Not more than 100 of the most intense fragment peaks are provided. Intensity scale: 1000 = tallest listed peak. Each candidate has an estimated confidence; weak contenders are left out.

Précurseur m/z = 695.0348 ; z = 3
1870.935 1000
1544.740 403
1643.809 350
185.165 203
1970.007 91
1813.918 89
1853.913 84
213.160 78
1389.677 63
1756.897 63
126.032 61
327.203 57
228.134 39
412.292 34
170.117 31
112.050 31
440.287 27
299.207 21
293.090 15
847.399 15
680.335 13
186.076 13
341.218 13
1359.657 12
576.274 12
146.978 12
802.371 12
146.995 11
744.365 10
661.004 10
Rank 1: LVGGLVGQVQAVDRDSGNNGK
Probability correct: 99%
PTMs: none | Precursor mass error: +0.4 ppm | Matched intensity: 91% | Cleavages seen: 10 of 20 | Source protein: Hedgehog protein (A0A913XZQ8) | Taxon: Exaiptasia diaphana | Stretches of unproven order: V9-D13, R14-D15, S16-K21
Fragment ions: a2 = 185.165; b2 = 213.160; QV internal = 228.134; a4 = 299.207; b4 = 327.203; a5 = 412.292; b5 = 440.287; y6 = 576.274; y13^2 = 680.335; y14^2 = 744.365; y8 = 847.399; y13 = 1359.657; y15 = 1544.740; y16 = 1643.809; y17 = 1756.897; y18 = 1813.918; y19-NH3 = 1853.913; y19 = 1870.935; y20 = 1970.007

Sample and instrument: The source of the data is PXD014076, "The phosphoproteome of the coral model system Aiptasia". The sample originates from Exaiptasia diaphana. Sample conditions: material: whole anemones; extract: TiO2 phosphopeptide enrichment after high pH fractionation. Peptides were generated by digestion with trypsin. Where isotope peaks gave a fragment's charge, it was converted to its singly charged m/z.